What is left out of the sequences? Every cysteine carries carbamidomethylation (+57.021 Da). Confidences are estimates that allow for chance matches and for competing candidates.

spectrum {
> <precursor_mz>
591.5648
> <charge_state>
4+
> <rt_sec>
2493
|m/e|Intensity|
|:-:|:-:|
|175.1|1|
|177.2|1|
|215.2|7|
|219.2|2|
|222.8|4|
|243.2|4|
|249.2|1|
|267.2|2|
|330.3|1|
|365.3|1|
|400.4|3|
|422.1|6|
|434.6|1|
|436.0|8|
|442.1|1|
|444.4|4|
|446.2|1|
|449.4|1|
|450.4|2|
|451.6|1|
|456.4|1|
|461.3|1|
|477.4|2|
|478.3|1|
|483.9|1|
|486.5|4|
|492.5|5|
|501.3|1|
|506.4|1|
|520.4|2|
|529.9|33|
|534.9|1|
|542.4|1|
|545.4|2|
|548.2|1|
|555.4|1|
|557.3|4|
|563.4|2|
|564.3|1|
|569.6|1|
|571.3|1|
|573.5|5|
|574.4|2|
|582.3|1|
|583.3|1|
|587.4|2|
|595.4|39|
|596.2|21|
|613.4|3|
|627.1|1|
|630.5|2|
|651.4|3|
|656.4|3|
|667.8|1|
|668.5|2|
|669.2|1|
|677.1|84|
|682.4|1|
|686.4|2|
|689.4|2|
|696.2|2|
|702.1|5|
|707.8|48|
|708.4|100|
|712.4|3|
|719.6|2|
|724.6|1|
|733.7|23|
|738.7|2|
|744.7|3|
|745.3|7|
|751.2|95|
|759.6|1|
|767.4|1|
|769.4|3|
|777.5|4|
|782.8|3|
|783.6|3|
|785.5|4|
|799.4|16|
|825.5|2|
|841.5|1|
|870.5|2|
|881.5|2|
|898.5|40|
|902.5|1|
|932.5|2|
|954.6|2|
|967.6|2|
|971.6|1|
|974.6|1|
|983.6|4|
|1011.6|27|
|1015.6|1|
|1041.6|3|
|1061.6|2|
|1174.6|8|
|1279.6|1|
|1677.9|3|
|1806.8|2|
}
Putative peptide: LEGLRDDVLYMSELVADRLR (high)
Precursor error: -0.6 ppm | Intensity explained: 62% | Bond coverage: 9 of 19 | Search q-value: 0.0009 | Neutral mass: 2362.230 Da
What each peak is: 215.2 is a2; 222.8 is y3++; 243.2 is b2; 400.4 is b7++; 444.4 is y3; 486.5 is y8++; 529.9 is y9++; 595.4 is y10++; 613.4 is y5-NH3; 656.4 is a6; 677.1 is y11++; 707.8 is y18+++; 712.4 is y6-NH3; 733.7 is y12++; 751.2 is y19+++; 799.4 is b7; 898.5 is b8; 954.6 is y8-NH3; 983.6 is a9; 1011.6 is b9; 1041.6 is y9-NH3; 1174.6 is b10

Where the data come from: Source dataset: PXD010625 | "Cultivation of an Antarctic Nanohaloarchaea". Peptides were produced with trypsin as the protease. MS used: Orbitrap Fusion Lumos. MS2 resolution: low (0.5 m/z tolerance).